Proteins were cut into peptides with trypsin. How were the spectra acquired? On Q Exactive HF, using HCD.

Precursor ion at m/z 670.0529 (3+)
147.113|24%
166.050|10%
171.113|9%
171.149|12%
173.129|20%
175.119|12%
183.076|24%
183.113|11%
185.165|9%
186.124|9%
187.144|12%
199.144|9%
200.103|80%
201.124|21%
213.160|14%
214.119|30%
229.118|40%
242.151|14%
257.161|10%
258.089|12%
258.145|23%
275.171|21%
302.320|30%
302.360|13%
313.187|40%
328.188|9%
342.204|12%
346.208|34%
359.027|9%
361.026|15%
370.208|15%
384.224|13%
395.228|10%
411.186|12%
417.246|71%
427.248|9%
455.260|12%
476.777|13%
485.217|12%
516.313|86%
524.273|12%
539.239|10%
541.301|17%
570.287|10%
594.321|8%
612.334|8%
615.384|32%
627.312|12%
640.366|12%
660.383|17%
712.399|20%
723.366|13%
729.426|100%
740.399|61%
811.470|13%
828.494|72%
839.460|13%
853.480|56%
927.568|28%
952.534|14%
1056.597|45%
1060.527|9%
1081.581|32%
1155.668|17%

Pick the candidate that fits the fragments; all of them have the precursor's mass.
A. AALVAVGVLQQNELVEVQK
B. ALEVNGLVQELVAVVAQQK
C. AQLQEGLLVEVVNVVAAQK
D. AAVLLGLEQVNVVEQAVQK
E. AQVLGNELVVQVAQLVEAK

Candidate C, AQLQEGLLVEVVNVVAAQK. Matches (b and y ions) = 2 for A, 2 for B, 19 for C, 3 for D and 2 for E.

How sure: near certain, 99%
Marked peaks: 147.113 y(1) | 171.113 internal-GL | 171.149 internal-VV-CO | 183.076 b(2)-NH3 | 185.165 internal-LV-CO | 186.124 internal-VN-CO | 199.144 internal-VV | 200.103 b(2) | 201.124 internal-VE-CO | 213.160 internal-LV | 214.119 internal-VN | 229.118 internal-VE | 242.151 internal-QL | 257.161 y(2)-H2O | 258.145 y(2)-NH3 | 275.171 y(2) | 313.187 b(3) | 328.188 internal-VEV | 342.204 internal-LVE | 346.208 y(3) | 370.208 internal-QLQ | 384.224 internal-NVVA | 417.246 y(4) | 516.313 y(5) | 570.287 b(5) | 615.384 y(6) | 627.312 b(6) | 712.399 y(7)-NH3 | 723.366 b(7)-NH3 | 729.426 y(7) | 740.399 b(7) | 811.470 y(8)-NH3 | 828.494 y(8) | 853.480 b(8) | 927.568 y(9) | 952.534 b(9) | 1056.597 y(10) | 1081.581 b(10) | 1155.668 y(11)